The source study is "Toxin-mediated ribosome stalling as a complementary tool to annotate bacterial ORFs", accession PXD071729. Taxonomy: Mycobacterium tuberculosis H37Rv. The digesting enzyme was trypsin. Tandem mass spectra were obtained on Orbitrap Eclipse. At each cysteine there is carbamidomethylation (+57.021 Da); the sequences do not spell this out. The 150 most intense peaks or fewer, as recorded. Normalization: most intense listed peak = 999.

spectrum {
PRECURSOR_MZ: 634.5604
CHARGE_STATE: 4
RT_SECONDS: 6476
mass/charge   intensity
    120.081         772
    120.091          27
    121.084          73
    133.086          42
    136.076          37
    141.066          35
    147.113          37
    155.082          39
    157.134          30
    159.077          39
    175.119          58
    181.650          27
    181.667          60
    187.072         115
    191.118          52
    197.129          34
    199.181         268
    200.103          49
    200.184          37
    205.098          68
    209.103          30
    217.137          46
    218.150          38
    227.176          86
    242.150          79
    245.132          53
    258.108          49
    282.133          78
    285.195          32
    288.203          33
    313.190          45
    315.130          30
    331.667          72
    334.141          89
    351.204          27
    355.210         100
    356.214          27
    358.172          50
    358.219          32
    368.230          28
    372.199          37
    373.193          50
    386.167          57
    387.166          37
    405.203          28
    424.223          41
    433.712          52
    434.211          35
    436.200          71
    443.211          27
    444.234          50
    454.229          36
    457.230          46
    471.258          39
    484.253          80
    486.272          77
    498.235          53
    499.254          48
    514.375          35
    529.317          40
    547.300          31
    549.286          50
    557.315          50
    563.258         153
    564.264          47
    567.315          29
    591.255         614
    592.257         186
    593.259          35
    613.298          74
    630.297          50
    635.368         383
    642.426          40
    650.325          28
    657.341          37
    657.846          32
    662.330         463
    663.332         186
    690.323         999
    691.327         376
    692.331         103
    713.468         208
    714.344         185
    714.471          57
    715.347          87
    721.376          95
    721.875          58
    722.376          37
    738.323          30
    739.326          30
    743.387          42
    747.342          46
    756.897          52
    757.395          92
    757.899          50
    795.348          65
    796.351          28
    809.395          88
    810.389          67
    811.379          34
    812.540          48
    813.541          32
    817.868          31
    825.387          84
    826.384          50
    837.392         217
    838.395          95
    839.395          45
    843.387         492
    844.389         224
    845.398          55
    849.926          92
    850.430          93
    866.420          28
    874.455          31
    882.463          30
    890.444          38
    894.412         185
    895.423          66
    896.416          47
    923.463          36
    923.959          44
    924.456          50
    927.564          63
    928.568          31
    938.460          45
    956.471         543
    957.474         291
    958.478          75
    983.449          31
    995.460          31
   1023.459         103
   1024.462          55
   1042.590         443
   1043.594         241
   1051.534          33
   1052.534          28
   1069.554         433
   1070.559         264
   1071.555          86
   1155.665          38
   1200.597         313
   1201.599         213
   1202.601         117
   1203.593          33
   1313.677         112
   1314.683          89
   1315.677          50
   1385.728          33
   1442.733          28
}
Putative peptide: DRDGFVFGEAGALMLIETEEHAK
Confidence: 99%
Modifications: none
Chemical formula: C111H171N29O37S
Theoretical neutral mass: 2534.2111 Da
Precursor mass error: +0.5 ppm
Intensity explained: 72%
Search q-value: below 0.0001
From protein: 3-oxoacyl-[acyl-carrier-protein] synthase 1 (kasA, P9WQD9)
Residues: 233-255
Organism: Mycobacterium tuberculosis
Order not shown by the fragments: D1-D3, G4-F5, G11-A12
Fragment assignments: 120.08 imm F, 121.08 imm F iso1, 147.11 y1+, 159.08 int(GE-CO), 187.07 int(GE), 199.18 int(LI-CO), 200.10 int(AGA), 200.18 int(LI-CO) iso1, 205.10 int(GF), 209.10 int(HA), 217.14 int(LM-CO), 218.15 y2+, 227.18 int(LI), 242.15 int(GAL), 245.13 int(LM), 258.11 int(GEA), 313.19 int(AGAL), 315.13 int(GEAG), 334.14 int(FGE), 355.21 y3+, 356.21 y3+ iso1, 358.22 int(LML), 373.19 int(GALM), 387.17 b3+, 484.25 y4+, 563.26 a5+, 564.26 a5+ iso1, 591.26 b5+, 592.26 b5+ iso1, 593.26 b5+ iso2, 613.30 y5+, 657.34 y11++, 657.85 y11++ iso1, 662.33 a6+, 663.33 a6+ iso1, 690.32 b6+, 691.33 b6+ iso1, 692.33 b6+ iso2, 714.34 y6+, 715.35 y6+ iso1, 721.38 y13++, 721.88 y13++ iso1, 722.38 y13++ iso2, 756.90 y14++, 757.40 y14++ iso1, 757.90 y14++ iso2, 809.40 a7+, 837.39 b7+, 838.40 b7+ iso1, 839.40 b7+ iso2, 843.39 y7+, 844.39 y7+ iso1, 845.40 y7+ iso2, 849.93 y16++, 850.43 y16++ iso1, 866.42 a8+, 894.41 b8+, 895.42 b8+ iso1, 923.46 y17++, 923.96 y17++ iso1, 924.46 y17++ iso2, 938.46 y8-H2O+, 956.47 y8+, 957.47 y8+ iso1, 958.48 y8+ iso2, 995.46 a9+, 1023.46 b9+, 1024.46 b9+ iso1, 1069.55 y9+, 1070.56 y9+ iso1, 1071.56 y9+ iso2, 1200.60 y10+, 1201.60 y10+ iso1, 1202.60 y10+ iso2, 1313.68 y11+, 1314.68 y11+ iso1, 1315.68 y11+ iso2